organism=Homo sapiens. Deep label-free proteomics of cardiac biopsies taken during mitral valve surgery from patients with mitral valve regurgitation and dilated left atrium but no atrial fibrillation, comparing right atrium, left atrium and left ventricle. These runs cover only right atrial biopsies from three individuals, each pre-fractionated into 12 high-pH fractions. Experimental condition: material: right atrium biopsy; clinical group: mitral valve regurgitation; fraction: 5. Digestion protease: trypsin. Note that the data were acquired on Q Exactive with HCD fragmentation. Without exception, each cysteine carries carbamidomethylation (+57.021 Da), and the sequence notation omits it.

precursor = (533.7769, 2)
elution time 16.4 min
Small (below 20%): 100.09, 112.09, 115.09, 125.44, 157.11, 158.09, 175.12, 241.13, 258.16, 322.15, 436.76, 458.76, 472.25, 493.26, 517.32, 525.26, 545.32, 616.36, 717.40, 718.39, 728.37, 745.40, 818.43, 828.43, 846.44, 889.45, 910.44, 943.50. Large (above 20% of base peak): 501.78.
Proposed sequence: RQLFAEM(+15.99)R (0.99)
Molecular formula: C45H75N15O13S
Calculated monoisotopic mass: 1065.5389 Da
Matched intensity: 85%
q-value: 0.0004
Source protein: Dystrobrevin alpha (DTNA, Q9Y4J8)
Protein positions: 16-23
Species: Homo sapiens
Measured neutral mass: 1065.539 Da
Interpreted peaks:
ion	m/z
y1	175.12
y2	322.15
y7	910.44
b4	545.32
b5	616.36
b6	745.40
y1-H2O	157.11
y1-NH3	158.09
y2-CH4SO	258.16
y6-CH4SO	718.39
y7-CH4SO	846.44
b6-NH3	728.37
b7-CH4SO	828.43
a4	517.32
a6	717.40
parent-CH4SO++	501.78
parent-NH3++	525.26
imm(R-NH3)	112.09